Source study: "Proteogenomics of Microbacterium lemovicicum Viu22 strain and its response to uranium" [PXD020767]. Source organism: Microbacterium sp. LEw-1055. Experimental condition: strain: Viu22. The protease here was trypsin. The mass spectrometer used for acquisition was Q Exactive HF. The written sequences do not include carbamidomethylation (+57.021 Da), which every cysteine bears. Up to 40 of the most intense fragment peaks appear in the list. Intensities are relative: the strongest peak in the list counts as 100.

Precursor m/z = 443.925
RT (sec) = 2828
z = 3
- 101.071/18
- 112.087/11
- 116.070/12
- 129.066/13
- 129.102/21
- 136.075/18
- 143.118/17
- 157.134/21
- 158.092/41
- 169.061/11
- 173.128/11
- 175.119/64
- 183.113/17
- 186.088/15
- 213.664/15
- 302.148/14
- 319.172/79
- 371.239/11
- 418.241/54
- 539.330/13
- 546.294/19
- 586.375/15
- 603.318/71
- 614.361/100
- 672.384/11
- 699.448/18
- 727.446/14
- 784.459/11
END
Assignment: RITVSGLGQVGSR
Confidence: 99%
Modifications: none
Formula: C55H100N20O18
Share of listed intensity explained: 75%
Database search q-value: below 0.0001
Neutral mass: 1328.753 Da
Order not fixed by the main ion series: R1-T3, V4-G6, G11-S12
Fragment annotation: 175.119 (y1), 319.172 (y3), 418.241 (y4), 546.294 (y5), 603.318 (y6), 371.239 (b3), 614.361 (b6), 727.446 (b7), 784.459 (b8), 158.092 (y1-NH3), 302.148 (y3-NH3), 539.330 (b5-H2O), 699.448 (a7), 186.088 (int(GQ)), 101.071 (imm Q), 112.087 (imm R-NH3)